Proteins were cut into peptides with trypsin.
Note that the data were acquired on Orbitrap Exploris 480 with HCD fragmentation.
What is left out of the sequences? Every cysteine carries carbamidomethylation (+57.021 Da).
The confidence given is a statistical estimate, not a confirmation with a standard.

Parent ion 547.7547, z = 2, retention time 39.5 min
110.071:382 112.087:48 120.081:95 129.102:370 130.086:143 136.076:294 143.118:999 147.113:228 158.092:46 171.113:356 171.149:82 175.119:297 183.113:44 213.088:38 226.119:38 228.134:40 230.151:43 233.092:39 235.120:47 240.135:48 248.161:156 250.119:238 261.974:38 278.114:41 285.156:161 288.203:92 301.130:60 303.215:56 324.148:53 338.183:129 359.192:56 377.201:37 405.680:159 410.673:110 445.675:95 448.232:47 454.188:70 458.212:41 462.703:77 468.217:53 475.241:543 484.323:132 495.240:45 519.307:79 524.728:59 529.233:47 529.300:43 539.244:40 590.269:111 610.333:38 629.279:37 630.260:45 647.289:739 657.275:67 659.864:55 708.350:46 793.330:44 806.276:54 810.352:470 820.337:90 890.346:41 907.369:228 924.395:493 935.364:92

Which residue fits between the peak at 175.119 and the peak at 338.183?
gap=163.064; residue=tyrosine (Y); residue mass=163.063

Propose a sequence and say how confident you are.
GLNYGDHYR (0.99)

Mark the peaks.
immonium H = 110.071 | immonium R-NH3 = 112.087 | immonium Y = 136.076 | a2 = 143.118 | y1-NH3 = 158.092 | b2 = 171.113 | y1 = 175.119 | internal LN = 228.134 | internal NY-CO = 250.119 | internal NY = 278.114 | b3 = 285.156 | internal HY = 301.130 | y5++ = 324.148 | y2 = 338.183 | y6++ = 405.680 | y7-NH3++ = 454.188 | y3-NH3 = 458.212 | y7++ = 462.703 | y3 = 475.241 | parent-NH3++ = 539.244 | y4 = 590.269 | y5-H2O = 629.279 | y5-NH3 = 630.260 | y5 = 647.289 | y6-NH3 = 793.330 | y6 = 810.352 | y7-NH3 = 907.369 | y7 = 924.395

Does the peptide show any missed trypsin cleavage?
Zero missed sites.

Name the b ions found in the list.
b2 and b3.

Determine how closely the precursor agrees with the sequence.
The mass error is +0.7 ppm, as the calculated m/z is 547.7543.